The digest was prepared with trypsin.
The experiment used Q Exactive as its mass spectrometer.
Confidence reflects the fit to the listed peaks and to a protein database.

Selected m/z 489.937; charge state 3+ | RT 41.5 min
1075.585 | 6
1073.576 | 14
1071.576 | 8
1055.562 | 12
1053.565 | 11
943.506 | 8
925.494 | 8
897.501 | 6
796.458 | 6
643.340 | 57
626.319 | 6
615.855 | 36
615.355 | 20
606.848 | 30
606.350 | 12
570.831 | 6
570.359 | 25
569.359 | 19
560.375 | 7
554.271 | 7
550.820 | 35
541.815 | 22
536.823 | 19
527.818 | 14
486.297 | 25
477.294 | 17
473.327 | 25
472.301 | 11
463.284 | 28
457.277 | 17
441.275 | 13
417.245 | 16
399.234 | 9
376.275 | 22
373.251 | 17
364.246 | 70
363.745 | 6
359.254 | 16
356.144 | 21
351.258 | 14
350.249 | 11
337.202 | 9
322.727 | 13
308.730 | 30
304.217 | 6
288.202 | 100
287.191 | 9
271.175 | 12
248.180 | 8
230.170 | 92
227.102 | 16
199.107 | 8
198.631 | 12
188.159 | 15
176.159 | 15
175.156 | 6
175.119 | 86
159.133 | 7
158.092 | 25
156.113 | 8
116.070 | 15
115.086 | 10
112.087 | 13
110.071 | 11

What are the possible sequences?
[TMT6plex]-GK[TMT6plex]T[Phospho]PEEIR, very strong, 99%

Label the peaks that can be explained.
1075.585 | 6 ?
1073.576 | 14 ?
1071.576 | 8 ?
1055.562 | 12 ?
1053.565 | 11 ?
943.506 | 8 ?
925.494 | 8 ?
897.501 | 6 ?
796.458 | 6 ?
643.340 | 57 y5
626.319 | 6 y5-17
615.855 | 36 ?
615.355 | 20 ?
606.848 | 30 ?
606.350 | 12 ?
570.831 | 6 ?
570.359 | 25 ?
569.359 | 19 ?
560.375 | 7 ?
554.271 | 7 ?
550.820 | 35 ?
541.815 | 22 b6-98^2+
536.823 | 19 ?
527.818 | 14 ?
486.297 | 25 ?
477.294 | 17 b5-98^2+
473.327 | 25 ?
472.301 | 11 ?
463.284 | 28 ?
457.277 | 17 parent-98^3+
441.275 | 13 ?
417.245 | 16 y3
399.234 | 9 y3-18
376.275 | 22 ?
373.251 | 17 ?
364.246 | 70 b3-98^2+
363.745 | 6 ?
359.254 | 16 ?
356.144 | 21 PEE internal
351.258 | 14 ?
350.249 | 11 ?
337.202 | 9 ?
322.727 | 13 b2^2+
308.730 | 30 ?
304.217 | 6 ?
288.202 | 100 y2
287.191 | 9 b1
271.175 | 12 y2-17
248.180 | 8 ?
230.170 | 92 whole tag
227.102 | 16 ?
199.107 | 8 ?
198.631 | 12 ?
188.159 | 15 ?
176.159 | 15 ?
175.156 | 6 ?
175.119 | 86 y1
159.133 | 7 ?
158.092 | 25 y1-17
156.113 | 8 ?
116.070 | 15 ?
115.086 | 10 ?
112.087 | 13 immonium R-17
110.071 | 11 ?

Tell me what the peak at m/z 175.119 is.
At m/z 175.119 the ion is y1, which denotes the last residue (R), charge 1+.

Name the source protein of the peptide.
S-phase kinase-associated protein 1 (SKP1, P63208), residues 129 to 136.

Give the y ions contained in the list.
y1, y2, y3 and y5.